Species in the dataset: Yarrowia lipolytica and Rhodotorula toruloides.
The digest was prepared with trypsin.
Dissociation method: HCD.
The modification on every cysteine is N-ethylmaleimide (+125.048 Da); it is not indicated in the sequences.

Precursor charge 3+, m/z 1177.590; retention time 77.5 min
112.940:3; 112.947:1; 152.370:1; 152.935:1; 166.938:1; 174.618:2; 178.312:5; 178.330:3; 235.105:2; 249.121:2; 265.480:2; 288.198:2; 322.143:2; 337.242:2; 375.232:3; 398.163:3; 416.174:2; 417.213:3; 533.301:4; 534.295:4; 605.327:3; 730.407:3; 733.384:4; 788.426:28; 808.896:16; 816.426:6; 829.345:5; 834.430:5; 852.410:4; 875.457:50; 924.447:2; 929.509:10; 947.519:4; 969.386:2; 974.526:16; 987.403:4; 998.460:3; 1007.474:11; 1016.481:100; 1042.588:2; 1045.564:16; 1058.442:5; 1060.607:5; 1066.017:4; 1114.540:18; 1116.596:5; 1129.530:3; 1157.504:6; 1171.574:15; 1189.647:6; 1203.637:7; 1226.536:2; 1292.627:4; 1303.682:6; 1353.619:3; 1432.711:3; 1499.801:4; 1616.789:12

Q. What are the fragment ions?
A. 288.198 -> y2 +IR, 375.232 -> y3 +S, 533.301 -> y5 +SA, 788.426 -> y8 +PSA, 875.457 -> y9 +S, 974.526 -> y10 +V, 1045.564 -> y11 +A, 1116.596 -> y12 +A, 1203.637 -> y13 +S, 1432.711 -> y16 +GGD, 1616.789 -> y18 +PS, 808.896 -> y18 2+, 852.410 -> y19 2+ +S, 924.447 -> y21 2+ +GS, 1016.481 -> y23 2+ +PS, 1066.017 -> y24 2+ +V, 1114.540 -> y25 2+ +P, 1171.574 -> y26 2+ +N, 1292.627 -> y28 2+ +LE, 235.105 -> b2 +AY, 322.143 -> b3 +S, 534.295 -> b5 +LV, 605.327 -> b6 +A, 733.384 -> b7 +Q, 834.430 -> b8 +T, 947.519 -> b9 +I, 1060.607 -> b10 +L, 1189.647 -> b11 +E, 1303.682 -> b12 +N, 1499.801 -> b14 +PV, 1007.474 -> y23-H2O 2+, 417.213 -> b4-H2O, 816.426 -> b8-H2O, 929.509 -> b9-H2O, 1042.588 -> b10-H2O

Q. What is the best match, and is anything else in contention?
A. AYSLVAQTILENPVPSGSSPSGGDSAAVSPSASASIR
Reliability: 99%

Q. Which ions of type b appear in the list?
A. b2, b3, b5, b6, b7, b8, b9, b10, b11, b12 and b14.

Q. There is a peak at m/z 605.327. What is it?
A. It is b6 at m/z 605.327: the first 6 residues (AYSLVA), charge 1+.